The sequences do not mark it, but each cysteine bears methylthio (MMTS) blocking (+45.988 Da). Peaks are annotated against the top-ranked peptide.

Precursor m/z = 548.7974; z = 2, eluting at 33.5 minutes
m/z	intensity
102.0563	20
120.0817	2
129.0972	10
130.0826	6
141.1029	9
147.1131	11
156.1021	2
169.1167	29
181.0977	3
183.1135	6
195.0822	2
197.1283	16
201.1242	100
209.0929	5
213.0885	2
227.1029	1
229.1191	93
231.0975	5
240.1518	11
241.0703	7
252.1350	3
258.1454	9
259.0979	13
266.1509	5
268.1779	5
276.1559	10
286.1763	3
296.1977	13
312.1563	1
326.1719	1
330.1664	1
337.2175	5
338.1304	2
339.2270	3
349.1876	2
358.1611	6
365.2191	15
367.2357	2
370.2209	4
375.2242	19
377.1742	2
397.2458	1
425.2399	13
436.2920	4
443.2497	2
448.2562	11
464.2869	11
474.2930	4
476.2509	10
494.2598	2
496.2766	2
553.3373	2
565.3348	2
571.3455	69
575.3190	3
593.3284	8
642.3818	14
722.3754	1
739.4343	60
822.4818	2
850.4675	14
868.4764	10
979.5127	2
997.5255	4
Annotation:
y1 +K	147.1131
y2 +E	276.1559
y3 +V	375.2242
y4 +V	474.2930
y5 +P	571.3455
y5(2+)	286.1763
y6 +A	642.3818
y7 +P	739.4343
y7(2+)	370.2209
y8 +E	868.4764
y9 +E	997.5255
b2 +VE	229.1191
b3 +E	358.1611
b7	722.3754
y2-H2O	258.1454
y5-H2O	553.3373
y8-H2O	850.4675
y9-H2O	979.5127
a2	201.1242
a3	330.1664
int(PV)	197.1283
int(EP-H2O)	209.0929
int(EP)	227.1029
int(PAP)	266.1509
int(PVV)	296.1977
int(PAPV)	365.2191
int(APVV)	367.2357
int(PVVE)	425.2399
int(PAPVV)	464.2869
int(PAPVVE)	593.3284
imm. E	102.0563
Matches:
  VEEPAPVVEK | confident
Error: -0.9 ppm | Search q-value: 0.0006 | Precursor neutral mass: 1095.580 Da | Order taken from the database: none

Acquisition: Source species: Solanum tuberosum. Sample details: material: tuber tissue. The peptides come from proteins digested with trypsin. The measurements were made on Q Exactive.